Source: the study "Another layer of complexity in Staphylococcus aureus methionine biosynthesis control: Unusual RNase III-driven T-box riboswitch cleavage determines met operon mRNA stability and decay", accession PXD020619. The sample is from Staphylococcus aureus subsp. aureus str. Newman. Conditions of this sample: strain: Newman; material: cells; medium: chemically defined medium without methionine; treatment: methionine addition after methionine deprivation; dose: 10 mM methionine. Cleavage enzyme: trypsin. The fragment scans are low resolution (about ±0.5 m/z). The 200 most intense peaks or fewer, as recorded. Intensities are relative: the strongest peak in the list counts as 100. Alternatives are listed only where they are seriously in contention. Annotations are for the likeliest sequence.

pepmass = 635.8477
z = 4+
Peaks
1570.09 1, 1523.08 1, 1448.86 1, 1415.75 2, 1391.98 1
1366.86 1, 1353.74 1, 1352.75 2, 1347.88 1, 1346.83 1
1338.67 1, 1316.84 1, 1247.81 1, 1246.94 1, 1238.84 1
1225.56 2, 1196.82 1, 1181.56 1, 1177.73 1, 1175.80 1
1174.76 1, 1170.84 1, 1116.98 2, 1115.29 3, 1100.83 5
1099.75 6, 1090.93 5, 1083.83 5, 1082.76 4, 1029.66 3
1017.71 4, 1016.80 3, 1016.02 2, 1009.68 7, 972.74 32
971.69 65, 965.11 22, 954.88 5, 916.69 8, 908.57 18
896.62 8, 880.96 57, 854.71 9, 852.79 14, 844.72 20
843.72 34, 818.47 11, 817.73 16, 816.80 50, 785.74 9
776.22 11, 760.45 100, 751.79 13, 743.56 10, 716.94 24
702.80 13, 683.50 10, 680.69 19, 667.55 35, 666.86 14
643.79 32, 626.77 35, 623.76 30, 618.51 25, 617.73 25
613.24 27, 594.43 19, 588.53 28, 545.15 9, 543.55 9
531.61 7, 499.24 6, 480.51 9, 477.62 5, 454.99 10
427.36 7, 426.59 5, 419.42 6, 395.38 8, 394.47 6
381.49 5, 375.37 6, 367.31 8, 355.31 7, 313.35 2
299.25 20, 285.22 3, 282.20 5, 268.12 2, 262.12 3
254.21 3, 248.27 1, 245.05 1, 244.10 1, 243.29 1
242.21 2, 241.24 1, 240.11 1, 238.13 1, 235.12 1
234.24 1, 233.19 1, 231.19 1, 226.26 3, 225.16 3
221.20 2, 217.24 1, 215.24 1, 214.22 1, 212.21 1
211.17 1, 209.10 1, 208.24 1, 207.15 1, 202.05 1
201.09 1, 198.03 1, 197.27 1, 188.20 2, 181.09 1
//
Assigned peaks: 268.12 y2 +IK[Label:13C(6)15N(2)], 588.53 y9²⁺, 623.76 y10²⁺ +A, 667.55 y11²⁺ +S, 716.94 y12²⁺ +V, 760.45 y13²⁺ +S, 816.80 y14²⁺ +L, 545.15 y14³⁺, 880.96 y16²⁺ +GA, 916.69 y17²⁺ +A, 965.11 y18²⁺ +P, 643.79 y18³⁺, 1029.66 y19²⁺ +E, 743.56 y21³⁺ +VA, 313.35 b3 +QAI, 908.57 b10, 454.99 b10²⁺, 683.50 b15²⁺, 1415.75 y12-NH3, 843.72 y15-H2O²⁺, 395.38 b4-NH3, 594.43 b6-H2O, 285.22 a3, 852.79 y15²⁺ or b18-H2O²⁺
ID: QAIVAEPAGALSVSALENYK[Label:13C(6)15N(2)]DHIK[Label:13C(6)15N(2)] 0.99
Formula: C100[13C]12H182N26[15N]4O36; Intensity explained: 48%; Protein match: L-threonine dehydratase (ilvA, A0A0H3K9Q3); Protein's organism: Staphylococcus aureus; Precursor neutral mass: 2539.362 Da